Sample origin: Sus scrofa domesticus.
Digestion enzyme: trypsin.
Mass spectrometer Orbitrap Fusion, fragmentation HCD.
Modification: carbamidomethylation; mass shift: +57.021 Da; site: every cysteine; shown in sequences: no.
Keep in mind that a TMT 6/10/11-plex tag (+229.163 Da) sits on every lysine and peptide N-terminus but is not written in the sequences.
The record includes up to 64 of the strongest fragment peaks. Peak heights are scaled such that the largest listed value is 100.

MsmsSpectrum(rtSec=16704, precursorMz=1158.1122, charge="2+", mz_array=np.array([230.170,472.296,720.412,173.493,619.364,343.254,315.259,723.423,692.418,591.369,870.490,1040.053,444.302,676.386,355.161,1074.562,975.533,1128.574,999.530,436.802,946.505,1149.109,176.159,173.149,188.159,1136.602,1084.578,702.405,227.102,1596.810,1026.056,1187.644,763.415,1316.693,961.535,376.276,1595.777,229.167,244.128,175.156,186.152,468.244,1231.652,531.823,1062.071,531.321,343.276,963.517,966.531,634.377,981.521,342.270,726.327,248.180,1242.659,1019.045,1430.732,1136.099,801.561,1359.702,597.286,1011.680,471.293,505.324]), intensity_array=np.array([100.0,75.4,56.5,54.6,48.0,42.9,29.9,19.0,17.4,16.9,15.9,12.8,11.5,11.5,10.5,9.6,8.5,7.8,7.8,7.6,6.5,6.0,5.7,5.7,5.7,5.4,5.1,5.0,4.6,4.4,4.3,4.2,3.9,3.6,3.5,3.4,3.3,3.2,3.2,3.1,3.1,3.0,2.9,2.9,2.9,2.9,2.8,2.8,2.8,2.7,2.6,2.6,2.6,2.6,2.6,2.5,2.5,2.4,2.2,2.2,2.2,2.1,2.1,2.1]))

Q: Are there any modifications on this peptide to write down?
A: Nope.

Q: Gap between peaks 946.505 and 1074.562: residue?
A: The gap is 128.057, which matches glutamine (Q), residue mass 128.059.

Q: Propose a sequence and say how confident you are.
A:
* IEFTPEQIEEFKEAF (prob. 99%)

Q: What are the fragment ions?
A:
227.102 → internal-PE
230.170 → intact tag
315.259 → a1
343.254 → b1
355.161 → internal-PEQ
444.302 → a2
468.244 → internal-PEQI
472.296 → b2
591.369 → a3
597.286 → internal-PEQIE
619.364 → b3
634.377 → internal-EFK
692.418 → a4
702.405 → b4-H2O
720.412 → b4
723.423 → y4
726.327 → internal-PEQIEE
763.415 → internal-EEFK
870.490 → y5
946.505 → b6
966.531 → b12-H2O++
975.533 → b12++
981.521 → y6-H2O
999.530 → y6
1040.053 → b13++
1074.562 → b7
1128.574 → y7
1149.109 → precursor-H2O++
1187.644 → b8
1316.693 → b9